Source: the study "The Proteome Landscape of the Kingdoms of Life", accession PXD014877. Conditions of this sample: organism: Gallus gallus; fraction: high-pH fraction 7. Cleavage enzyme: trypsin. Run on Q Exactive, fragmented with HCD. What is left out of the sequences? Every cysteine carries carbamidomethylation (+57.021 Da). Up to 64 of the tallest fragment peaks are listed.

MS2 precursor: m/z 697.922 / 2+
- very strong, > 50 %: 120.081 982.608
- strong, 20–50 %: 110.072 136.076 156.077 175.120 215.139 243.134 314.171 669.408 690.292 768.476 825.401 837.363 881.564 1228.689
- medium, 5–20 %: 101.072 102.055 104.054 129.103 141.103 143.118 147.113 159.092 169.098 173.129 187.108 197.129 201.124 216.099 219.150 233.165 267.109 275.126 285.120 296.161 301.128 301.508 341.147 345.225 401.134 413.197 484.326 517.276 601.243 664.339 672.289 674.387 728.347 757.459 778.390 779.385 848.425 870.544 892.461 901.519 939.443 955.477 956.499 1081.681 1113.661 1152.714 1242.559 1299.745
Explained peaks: y1 +R at 175.120; y4 +PLV at 484.326; y6 +GQ at 669.408; y7 +V at 768.476; y8 +L at 881.564; y9 +T at 982.608; y10 +V at 1081.681; y11 +A at 1152.714; b2 +EL at 243.134; b3 +A at 314.171; b3-H2O at 296.161; a1 at 102.055; a2 at 215.139; Q immonium at 101.072
Assignment: ELAVTLVGQPLVR
Certainty: secure
Mods: none
Chemical formula: C63H111N17O18
Matched intensity: 29%
Cleavages seen: 8 of 12
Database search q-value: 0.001
From protein: Torsin (TOR2A, A0A8V1AC68)
Neutral mass: 1393.829 Da
Specificity: one end was not made by the enzyme
Order not fixed by the main ion series: E1-L2, G8-Q9, P10-V12